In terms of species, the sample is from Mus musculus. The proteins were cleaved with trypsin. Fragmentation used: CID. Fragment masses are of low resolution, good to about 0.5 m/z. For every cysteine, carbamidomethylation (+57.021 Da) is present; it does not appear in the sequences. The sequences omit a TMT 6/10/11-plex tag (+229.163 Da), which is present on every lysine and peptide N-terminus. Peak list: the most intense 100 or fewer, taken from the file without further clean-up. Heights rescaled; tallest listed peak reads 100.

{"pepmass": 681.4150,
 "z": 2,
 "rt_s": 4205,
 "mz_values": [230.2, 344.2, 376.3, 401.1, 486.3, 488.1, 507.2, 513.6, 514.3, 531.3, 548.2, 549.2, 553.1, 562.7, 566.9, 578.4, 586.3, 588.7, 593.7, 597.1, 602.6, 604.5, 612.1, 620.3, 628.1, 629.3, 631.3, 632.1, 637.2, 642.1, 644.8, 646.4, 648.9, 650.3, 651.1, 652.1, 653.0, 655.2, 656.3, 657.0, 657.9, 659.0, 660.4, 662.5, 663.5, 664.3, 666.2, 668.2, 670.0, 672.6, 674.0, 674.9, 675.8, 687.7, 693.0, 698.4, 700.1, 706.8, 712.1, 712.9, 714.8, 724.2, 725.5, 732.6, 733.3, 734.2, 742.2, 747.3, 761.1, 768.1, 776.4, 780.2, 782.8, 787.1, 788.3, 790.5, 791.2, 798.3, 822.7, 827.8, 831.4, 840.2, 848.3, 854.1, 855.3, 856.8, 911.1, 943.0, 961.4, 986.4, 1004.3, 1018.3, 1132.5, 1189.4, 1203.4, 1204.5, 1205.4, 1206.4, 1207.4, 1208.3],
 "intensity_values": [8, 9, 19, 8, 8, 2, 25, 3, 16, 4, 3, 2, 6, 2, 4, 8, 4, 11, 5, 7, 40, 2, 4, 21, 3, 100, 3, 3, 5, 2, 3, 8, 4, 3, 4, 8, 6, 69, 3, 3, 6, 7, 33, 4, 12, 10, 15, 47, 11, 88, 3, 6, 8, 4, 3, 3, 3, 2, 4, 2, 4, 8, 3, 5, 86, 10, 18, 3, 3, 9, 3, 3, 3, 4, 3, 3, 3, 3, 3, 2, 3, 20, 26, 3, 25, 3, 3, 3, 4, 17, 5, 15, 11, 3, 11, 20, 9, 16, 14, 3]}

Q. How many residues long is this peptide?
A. Number of residues: 8.

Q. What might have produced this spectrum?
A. {"NGIDLLMK": "99%"}

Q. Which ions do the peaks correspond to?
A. y(1)+ at 376.3 | y(2)+ at 507.2 | y(3)+ at 620.3 | y(4)+ at 733.3 | y(5)+ at 848.3 | y(6)+ at 961.4 | y(7)+ at 1018.3 | b(1)+ at 344.2 | b(2)+ at 401.1 | b(3)+ at 514.3 | b(4)+ at 629.3 | b(5)+ at 742.2 | b(6)+ at 855.3 | b(7)+ at 986.4 | y(5)-NH3+ at 831.4 | b(5)-H2O+ at 724.2 | precursor-H2O++ at 672.6 | y(4)+ isotope at 734.2